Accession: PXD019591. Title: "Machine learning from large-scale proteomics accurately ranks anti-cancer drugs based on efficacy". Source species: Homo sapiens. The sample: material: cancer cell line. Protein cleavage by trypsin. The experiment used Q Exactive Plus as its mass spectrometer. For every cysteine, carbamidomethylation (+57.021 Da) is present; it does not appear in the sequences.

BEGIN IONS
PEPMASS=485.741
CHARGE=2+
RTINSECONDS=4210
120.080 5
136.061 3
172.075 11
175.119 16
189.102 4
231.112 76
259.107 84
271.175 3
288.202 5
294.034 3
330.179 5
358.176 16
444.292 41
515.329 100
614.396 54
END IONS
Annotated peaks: 175.119: y1 +R, 288.202: y2 +I, 444.292: y4 +GV, 515.329: y5 +A, 614.396: y6 +V, 271.175: y2-NH3, 259.107: b2-H3PO4, 358.176: b3-H3PO4, 120.080: imm(F)
Best candidate: [Acetyl]-S[Phospho]FVAGVIR
ID confidence: 0.99
Molecular formula: C41H68N11O14P
Theoretical neutral mass: 969.4685 Da
Intensity explained: 76%
Backbone bonds with an ion: 5 of 7
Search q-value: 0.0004